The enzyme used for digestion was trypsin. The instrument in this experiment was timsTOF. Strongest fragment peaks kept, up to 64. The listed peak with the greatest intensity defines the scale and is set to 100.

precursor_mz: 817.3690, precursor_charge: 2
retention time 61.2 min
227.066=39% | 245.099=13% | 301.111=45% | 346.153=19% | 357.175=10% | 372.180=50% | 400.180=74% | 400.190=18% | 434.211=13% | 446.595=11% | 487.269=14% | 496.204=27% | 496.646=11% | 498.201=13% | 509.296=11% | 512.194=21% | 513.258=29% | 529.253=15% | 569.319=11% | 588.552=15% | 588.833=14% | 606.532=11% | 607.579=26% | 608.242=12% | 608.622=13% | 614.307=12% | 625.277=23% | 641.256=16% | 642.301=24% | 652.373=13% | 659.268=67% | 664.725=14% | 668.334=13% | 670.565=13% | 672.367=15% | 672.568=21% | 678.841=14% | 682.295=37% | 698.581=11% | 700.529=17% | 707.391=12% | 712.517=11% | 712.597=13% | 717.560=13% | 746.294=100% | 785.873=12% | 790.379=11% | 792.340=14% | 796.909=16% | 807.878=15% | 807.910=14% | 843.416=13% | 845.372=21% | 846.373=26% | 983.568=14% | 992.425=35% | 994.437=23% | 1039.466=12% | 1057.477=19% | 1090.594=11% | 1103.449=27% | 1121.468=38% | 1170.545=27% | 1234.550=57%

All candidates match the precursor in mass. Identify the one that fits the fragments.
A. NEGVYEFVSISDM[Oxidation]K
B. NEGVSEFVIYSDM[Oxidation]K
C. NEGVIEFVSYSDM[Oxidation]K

C: NEGVIEFVSYSDM[Oxidation]K.

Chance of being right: 0.99
Ions assigned:
496.204: y4+
659.268: y5+
746.294: y6+
845.372: y7+
992.425: y8+
1121.468: y9+
1234.550: y10+
301.111: b3+
400.180: b4+
513.258: b5+
642.301: b6+
641.256: y5-H2O+
682.295: y6-CH4SO+
1057.477: y9-CH4SO+
1103.449: y9-H2O+
227.066: b2-NH3+
625.277: b6-NH3+
614.307: a6+